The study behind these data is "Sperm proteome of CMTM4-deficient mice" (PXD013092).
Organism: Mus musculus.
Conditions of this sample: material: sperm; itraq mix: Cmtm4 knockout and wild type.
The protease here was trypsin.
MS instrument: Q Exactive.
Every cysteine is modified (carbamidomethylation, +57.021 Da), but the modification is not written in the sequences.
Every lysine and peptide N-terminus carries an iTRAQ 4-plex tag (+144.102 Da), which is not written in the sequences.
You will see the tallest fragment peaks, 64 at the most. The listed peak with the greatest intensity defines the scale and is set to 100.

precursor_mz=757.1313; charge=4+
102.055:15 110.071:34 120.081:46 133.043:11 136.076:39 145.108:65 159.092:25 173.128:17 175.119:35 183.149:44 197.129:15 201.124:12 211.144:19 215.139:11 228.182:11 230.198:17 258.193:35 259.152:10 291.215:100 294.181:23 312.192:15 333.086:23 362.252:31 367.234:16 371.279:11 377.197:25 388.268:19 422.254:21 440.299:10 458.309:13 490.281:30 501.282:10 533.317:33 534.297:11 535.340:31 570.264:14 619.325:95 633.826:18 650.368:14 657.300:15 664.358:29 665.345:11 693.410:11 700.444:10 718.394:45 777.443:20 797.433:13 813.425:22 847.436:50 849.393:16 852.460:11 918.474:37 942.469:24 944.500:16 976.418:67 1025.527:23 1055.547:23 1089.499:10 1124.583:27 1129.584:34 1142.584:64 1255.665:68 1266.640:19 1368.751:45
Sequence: TMIEVEAPITVCGDVHGQFFDLMK
Estimated probability: 99%
PTMs: only the fixed ones
Calculated monoisotopic mass: 3024.5003 Da
Mass error: -1.4 ppm
Intensity explained: 47%
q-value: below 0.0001
Protein: Serine/threonine-protein phosphatase 2B catalytic subunit gamma isoform (Ppp3cc, P48455)
Position in protein: 73-96
Measured neutral mass: 3024.496 Da
Residues the ladder does not order: T1-M2, P8-V11, C12-V15, G17-Q18
Interpreted peaks: 102.055: Imm-E | 110.071: Imm-H | 120.081: Imm-F | 133.043: Imm-C(cam) | 145.108: intact tag | 291.215: y1 | 294.181: PIT-H2O internal | 312.192: PIT internal | 333.086: CGD internal | 377.197: b2 | 422.254: y2 | 490.281: b3 | 535.340: y3 | 619.325: b4 | 633.826: y9++ | 650.368: y4 | 718.394: b5 | 797.433: y5 | 847.436: b6 | 849.393: y13++ | 918.474: b7 | 944.500: y6 | 1055.547: y7-NH3 | 1129.584: y8 | 1266.640: y9